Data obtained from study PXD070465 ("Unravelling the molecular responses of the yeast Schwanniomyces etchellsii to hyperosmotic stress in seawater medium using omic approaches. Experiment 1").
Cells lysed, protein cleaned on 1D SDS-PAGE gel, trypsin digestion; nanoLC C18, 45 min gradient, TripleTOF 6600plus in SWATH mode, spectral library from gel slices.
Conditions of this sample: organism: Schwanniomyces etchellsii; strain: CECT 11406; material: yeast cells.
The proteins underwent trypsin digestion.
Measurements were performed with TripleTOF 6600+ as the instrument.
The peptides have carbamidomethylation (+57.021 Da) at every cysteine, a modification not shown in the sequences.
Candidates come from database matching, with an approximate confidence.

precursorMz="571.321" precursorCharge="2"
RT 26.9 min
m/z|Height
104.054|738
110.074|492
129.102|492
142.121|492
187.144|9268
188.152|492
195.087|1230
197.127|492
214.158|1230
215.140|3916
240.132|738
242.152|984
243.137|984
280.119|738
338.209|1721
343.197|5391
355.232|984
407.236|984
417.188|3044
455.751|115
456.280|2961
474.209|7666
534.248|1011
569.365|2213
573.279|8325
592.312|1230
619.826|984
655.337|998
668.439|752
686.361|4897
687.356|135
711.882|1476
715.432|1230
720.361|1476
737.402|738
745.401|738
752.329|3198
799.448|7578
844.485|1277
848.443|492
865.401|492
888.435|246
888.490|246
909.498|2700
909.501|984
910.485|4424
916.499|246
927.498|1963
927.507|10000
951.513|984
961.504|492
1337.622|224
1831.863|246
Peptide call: TIQLLVGHNF
Confidence: very high
Elemental formula: C53H84N14O14
Monoisotopic mass: 1140.6291 Da
Matched intensity: 70%
Backbone bonds with an ion: 6 of 9
Measured neutral mass: 1140.627 Da
Stretches of unproven order: T1-I2, H8-F10
Peak labels: 417.188 (y3), 474.209 (y4), 573.279 (y5), 686.361 (y6), 799.448 (y7), 927.507 (y8), 215.140 (b2), 343.197 (b3), 456.280 (b4), 569.365 (b5), 668.439 (b6), 910.485 (y8-NH3), 197.127 (b2-H2O), 187.144 (a2), 195.087 (internal GH), 242.152 (internal IQ), 355.232 (internal IQL), 110.074 (H immonium)